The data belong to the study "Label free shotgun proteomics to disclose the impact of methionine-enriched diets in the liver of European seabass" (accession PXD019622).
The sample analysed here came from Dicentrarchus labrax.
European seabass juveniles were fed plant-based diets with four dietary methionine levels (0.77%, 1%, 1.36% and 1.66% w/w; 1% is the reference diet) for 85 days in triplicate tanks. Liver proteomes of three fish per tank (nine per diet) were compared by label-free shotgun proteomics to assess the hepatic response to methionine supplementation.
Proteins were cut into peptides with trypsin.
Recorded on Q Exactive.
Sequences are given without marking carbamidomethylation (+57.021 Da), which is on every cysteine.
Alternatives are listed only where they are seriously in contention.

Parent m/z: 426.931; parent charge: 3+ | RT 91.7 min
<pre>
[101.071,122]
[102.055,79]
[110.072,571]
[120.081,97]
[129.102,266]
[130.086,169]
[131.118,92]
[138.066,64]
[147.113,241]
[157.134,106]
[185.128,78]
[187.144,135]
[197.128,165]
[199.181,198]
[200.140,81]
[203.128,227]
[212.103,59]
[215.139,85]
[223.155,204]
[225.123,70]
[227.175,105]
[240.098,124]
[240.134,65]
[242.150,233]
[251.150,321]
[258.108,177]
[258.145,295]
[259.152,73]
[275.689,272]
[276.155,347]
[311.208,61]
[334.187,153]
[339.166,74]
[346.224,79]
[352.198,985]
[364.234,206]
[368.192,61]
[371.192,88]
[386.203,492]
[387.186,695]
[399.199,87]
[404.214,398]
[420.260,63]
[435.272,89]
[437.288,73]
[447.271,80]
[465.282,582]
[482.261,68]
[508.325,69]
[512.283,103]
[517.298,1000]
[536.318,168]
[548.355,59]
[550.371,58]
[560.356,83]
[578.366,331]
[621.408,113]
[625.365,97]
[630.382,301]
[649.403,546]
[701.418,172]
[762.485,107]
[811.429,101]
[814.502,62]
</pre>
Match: TLHILALIQEK (0.99)
Formula: C59H103N15O16; Monoisotopic mass: 1277.7707 Da; Matched intensity: 83%; Backbone bonds with an ion: 9 of 10; Source protein: Squalene synthase (fdft1, A0A8C4F7X0); Protein's organism: Dicentrarchus labrax; Observed mass: 1277.771 Da
Fragment assignments:
101.071	Q immonium
102.055	E immonium
110.072	H immonium
129.102	y(1)-H2O+
130.086	y(1)-NH3+
147.113	y(1)+
157.134	int LA-CO
185.128	int LA
187.144	a(2)+
197.128	b(2)-H2O+
199.181	int IL-CO
215.139	b(2)+
223.155	int LH-CO
227.175	int IL
240.098	int QE-H2O
242.150	int IQ
251.150	int LH
258.108	int QE
258.145	y(2)-H2O+
259.152	y(4)++
276.155	y(2)+
334.187	b(3)-H2O+
352.198	b(3)+
364.234	int LHI
371.192	int IQE
386.203	y(3)-H2O+
387.186	y(3)-NH3+
404.214	y(3)+
435.272	int HILA
437.288	a(4)+
447.271	b(4)-H2O+
465.282	b(4)+
517.298	y(4)+
550.371	a(5)+
560.356	b(5)-H2O+
578.366	b(5)+
621.408	a(6)+
630.382	y(5)+
649.403	b(6)+
701.418	y(6)+
762.485	b(7)+
814.502	y(7)+